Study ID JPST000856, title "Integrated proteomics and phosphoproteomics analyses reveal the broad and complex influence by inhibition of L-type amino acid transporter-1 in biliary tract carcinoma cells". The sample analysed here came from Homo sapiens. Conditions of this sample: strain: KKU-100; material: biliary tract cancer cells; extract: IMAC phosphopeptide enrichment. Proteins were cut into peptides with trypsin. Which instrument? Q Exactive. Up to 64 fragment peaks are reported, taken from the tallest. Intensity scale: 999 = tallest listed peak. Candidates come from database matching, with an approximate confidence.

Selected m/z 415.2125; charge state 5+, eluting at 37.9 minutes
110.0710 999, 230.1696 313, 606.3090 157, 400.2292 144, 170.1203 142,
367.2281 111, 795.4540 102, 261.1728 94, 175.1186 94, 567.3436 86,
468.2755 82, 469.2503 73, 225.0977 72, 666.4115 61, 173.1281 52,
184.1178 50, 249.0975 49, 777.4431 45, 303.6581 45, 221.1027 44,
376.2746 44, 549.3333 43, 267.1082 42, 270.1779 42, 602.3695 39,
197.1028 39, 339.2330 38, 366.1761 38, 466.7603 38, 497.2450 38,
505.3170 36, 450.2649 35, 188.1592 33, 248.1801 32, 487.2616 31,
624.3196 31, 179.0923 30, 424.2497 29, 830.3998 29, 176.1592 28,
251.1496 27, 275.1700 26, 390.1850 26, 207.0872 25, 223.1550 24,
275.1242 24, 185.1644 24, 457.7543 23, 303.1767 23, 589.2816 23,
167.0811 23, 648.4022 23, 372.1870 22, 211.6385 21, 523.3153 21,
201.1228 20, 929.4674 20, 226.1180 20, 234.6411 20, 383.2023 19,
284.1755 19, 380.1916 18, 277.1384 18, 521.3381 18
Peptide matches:
- (tmt)-HTVVEHLVSHHS(ph)PQR, very likely, 95%
Modified residues: a TMT 6/10/11-plex tag on the N-terminus and phosphorylation on S12; Chemical formula: C84[13C]4H140N28[15N]O27P; Theoretical neutral mass: 2071.0316 Da; Error: -2.6 ppm; Precursor neutral mass: 2071.026 Da
Labelled peaks: 110.0710 immonium H; 173.1281 int TV-28; 175.1186 y1; 184.1178 b1^2; 197.1028 int SH-28; 201.1228 int TV; 207.0872 int SH-18; 223.1550 int HL-28; 225.0977 int SH; 226.1180 int PQ; 230.1696 intact tag; 234.6411 b2^2; 249.0975 int EH-18; 251.1496 int HL; 267.1082 int EH; 275.1242 int HH; 275.1700 b3-18^2; 284.1755 b3^2; 303.1767 y2; 303.6581 y5-98^2; 339.2330 a1; 366.1761 int VEH; 367.2281 b1; 372.1870 y6-98^2; 380.1916 int EHL; 383.2023 y3-17; 400.2292 y3; 450.2649 b2-18; 457.7543 b6-18^2; 466.7603 b6^2; 468.2755 b2; 469.2503 y4-98; 549.3333 b3-18; 567.3436 b3; 606.3090 y5-98; 648.4022 b4-18; 666.4115 b4; 777.4431 b5-18; 795.4540 b5; 830.3998 y7-98; 929.4674 y8-98